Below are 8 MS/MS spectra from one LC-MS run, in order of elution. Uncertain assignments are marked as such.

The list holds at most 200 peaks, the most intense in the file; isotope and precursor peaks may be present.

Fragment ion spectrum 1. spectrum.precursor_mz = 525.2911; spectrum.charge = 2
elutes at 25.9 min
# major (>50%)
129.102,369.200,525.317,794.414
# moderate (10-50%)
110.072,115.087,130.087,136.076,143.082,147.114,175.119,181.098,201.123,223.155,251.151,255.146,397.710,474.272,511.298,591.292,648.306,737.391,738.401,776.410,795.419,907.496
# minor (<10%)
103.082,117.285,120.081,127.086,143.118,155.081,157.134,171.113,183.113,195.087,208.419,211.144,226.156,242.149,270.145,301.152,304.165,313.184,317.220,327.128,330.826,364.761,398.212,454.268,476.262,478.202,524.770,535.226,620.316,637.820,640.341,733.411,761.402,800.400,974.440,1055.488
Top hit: AALGPEGHGIK
P(correct): 0.99
Peak annotations: imm H = 110.07, a2 = 115.09, GP-CO internal = 127.09, y1-H2O = 129.10, y1-NH3 = 130.09, b2 = 143.08, LG-CO internal = 143.12, y1 = 147.11, GP internal = 155.08, LG internal = 171.11, GH internal = 195.09, ALG internal = 242.15, b4 = 313.18, y3 = 317.22, y7++ = 369.20, y8++ = 397.71, y8++ isotope = 398.21, PEGHG internal = 478.20, y5 = 511.30, PEGHGI internal = 591.29, y6 = 640.34, y7 = 737.39, y8-H2O = 776.41, y8 = 794.41, y8 isotope = 795.42, y9 = 907.50

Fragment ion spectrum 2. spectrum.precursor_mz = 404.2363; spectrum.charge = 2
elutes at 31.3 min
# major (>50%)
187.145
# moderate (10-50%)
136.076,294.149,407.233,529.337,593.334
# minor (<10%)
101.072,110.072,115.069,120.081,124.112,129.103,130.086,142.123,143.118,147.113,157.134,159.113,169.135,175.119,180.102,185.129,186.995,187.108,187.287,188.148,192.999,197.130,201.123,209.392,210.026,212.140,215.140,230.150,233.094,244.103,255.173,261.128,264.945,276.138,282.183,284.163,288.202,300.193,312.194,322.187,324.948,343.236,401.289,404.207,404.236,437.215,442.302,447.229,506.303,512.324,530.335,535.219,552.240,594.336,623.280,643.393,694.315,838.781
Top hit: TISVIM(ox)K
P(correct): 0.99
Peak annotations: y1-H2O = 129.10, y1-NH3 = 130.09, y1 = 147.11, SV-CO internal = 159.11, SV internal = 187.11, a2 = 187.15, a2 isotope = 188.15, b2-H2O = 197.13, IS internal = 201.12, b2 = 215.14, y2-CH4SO = 230.15, IM(ox) internal = 261.13, y2-H2O = 276.14, ISV-H2O internal = 282.18, b3-H2O = 284.16, y2 = 294.15, ISV internal = 300.19, y3-CH4SO = 343.24, p++ = 404.24, y3 = 407.23, y4-CH4SO = 442.30, SVIM(ox) internal = 447.23, y4 = 506.30, y5-CH4SO = 529.34, y5-CH4SO isotope = 530.34, y5 = 593.33, y5 isotope = 594.34

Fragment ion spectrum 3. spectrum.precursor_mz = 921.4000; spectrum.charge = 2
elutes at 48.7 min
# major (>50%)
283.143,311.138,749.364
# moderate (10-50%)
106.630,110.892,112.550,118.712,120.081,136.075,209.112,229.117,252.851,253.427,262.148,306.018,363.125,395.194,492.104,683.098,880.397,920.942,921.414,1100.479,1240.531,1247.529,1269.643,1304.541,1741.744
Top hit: YFVQGM(ox)GYMPSASMTR
P(correct): 0.90
Peak annotations: imm F = 120.08, imm Y = 136.08, a2 = 283.14, b2 = 311.14, y7 = 749.36, y8 = 880.40, y10 = 1100.48, y11 = 1247.53, y12 = 1304.54

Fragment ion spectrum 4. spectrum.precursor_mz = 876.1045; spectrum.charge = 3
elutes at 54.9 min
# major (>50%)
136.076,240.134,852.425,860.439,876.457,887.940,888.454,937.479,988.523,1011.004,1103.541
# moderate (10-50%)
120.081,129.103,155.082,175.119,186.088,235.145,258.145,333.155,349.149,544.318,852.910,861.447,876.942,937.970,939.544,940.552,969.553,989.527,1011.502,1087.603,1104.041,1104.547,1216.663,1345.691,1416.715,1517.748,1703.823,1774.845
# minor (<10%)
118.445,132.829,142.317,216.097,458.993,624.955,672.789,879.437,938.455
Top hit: ASVYGQFVAGETAEEVKGC(cam)VQQLR
P(correct): 0.99
Peak annotations: imm F = 120.08, imm Y = 136.08, y1 = 175.12, GQ internal = 186.09, b3-H2O = 240.13, b3 = 258.15, GQF internal = 333.16, YGQ internal = 349.15, y4 = 544.32, b8 = 852.43, y7 = 860.44, y7 isotope = 861.45, y16-NH3++ = 879.44, y16++ = 887.94, y17++ = 937.48, y8 = 988.52, y8 isotope = 989.53, y18++ = 1011.00, y18++ isotope = 1011.50, y9 = 1087.60, y20++ = 1103.54, y20++ isotope = 1104.04, y20++ 2nd isotope = 1104.55, y10 = 1216.66, y11 = 1345.69, y12 = 1416.72, y13 = 1517.75, y15 = 1703.82, y16 = 1774.85

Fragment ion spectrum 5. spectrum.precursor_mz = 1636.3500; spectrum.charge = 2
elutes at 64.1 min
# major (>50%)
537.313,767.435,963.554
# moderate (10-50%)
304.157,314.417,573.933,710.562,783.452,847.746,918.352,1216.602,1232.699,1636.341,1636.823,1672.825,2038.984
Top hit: KPAAGLSAAPVPTAPAAGAPLMDFGNDFVPPAPR
P(correct): 0.60
Peak annotations: y5 = 537.31, b9 = 767.44, y7 = 783.45, b11 = 963.55, y11 = 1216.60, b14 = 1232.70, p++ = 1636.34, y15 = 1672.83

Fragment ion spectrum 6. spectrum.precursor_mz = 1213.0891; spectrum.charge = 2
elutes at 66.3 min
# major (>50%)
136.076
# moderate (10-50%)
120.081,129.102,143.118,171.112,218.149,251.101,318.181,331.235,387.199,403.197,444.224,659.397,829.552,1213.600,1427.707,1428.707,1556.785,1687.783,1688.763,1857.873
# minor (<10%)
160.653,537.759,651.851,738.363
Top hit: GIYSFGLMETNFYDQAEKLAK
P(correct): 0.90
Peak annotations: imm F = 120.08, y1-H2O = 129.10, imm Y = 136.08, a2 = 143.12, b2 = 171.11, y2 = 218.15, YS internal = 251.10, FGL internal = 318.18, y3 = 331.24, b4-H2O = 403.20, y6 = 659.40, b7 = 738.36, y12 = 1427.71, y12 isotope = 1428.71, y13 = 1556.79, y14 = 1687.78, y16 = 1857.87

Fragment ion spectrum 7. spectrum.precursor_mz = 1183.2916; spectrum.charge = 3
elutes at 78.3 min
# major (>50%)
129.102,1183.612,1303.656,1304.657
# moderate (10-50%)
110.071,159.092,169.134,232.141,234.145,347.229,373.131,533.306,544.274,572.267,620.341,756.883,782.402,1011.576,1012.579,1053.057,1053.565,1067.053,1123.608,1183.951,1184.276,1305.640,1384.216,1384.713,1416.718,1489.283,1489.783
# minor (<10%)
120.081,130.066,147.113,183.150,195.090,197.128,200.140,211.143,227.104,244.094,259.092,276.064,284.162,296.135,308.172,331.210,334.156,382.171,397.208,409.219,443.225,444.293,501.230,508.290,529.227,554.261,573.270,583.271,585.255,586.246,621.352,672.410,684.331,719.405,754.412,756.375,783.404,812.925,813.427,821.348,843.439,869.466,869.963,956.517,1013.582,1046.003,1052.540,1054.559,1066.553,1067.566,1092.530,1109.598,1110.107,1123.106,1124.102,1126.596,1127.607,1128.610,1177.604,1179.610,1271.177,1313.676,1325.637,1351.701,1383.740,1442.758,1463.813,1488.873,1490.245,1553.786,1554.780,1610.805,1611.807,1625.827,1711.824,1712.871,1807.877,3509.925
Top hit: AKGGEEPLPEGLFWLLVTGHIPTEEQVSWLSK
P(correct): 0.99
Peak annotations: imm H = 110.07, imm F = 120.08, y1-H2O = 129.10, y1 = 147.11, imm W = 159.09, PL-CO internal = 183.15, b2 = 200.14, PL internal = 211.14, EP internal = 227.10, y2 = 234.15, GGE internal = 244.09, EE internal = 259.09, TGH internal = 296.14, GHI internal = 308.17, FW internal = 334.16, y3 = 347.23, LPEG internal = 397.21, TGHI internal = 409.22, b5 = 443.23, y4 = 533.31, y9-H2O++ = 544.27, b6-H2O = 554.26, b6 = 572.27, b6 isotope = 573.27, PTEEQ internal = 585.26, y5 = 620.34, y6 = 719.41, a8 = 754.41, b14++ = 756.38, b8 = 782.40, b8 isotope = 783.40, b15++ = 812.93, b15++ isotope = 813.43, b16++ = 869.47, b16++ isotope = 869.96, b20++ = 1066.55, b21++ = 1123.11, b21++ isotope = 1123.61, b21++ 2nd isotope = 1124.10, p-NH3+++ = 1177.60, y11 = 1303.66, y11 isotope = 1304.66, y24++ = 1383.74, y12 = 1416.72, y13 = 1553.79, y13 isotope = 1554.78, y14 = 1610.81, y14 isotope = 1611.81

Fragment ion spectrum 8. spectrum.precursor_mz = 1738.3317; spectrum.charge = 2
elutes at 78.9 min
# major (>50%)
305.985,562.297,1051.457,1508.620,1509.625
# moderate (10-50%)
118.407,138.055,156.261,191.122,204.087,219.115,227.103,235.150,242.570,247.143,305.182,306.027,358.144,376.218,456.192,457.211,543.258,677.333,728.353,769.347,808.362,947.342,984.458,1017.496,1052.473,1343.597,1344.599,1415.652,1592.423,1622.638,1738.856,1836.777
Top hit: FALNNPEMVEGLVLINVNPC(cam)AEGWMDWAASK
P(correct): 0.90
Peak annotations: a2 = 191.12, b2 = 219.12, y3 = 305.18, PEM internal = 358.14, y4 = 376.22, PEMV internal = 457.21, b5-NH3 = 543.26, y5 = 562.30, y6 = 677.33, b7-NH3 = 769.35, y7 = 808.36, y9 = 1051.46, y13 = 1508.62, y13 isotope = 1509.63, y14 = 1622.64

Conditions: Species sampled: Homo sapiens. Experimental condition: run type: fraction series; material: kidney cortex biopsy, pooled; fraction: gel slice 14. The proteins underwent trypsin digestion. Tandem mass spectra were obtained on Q Exactive HF.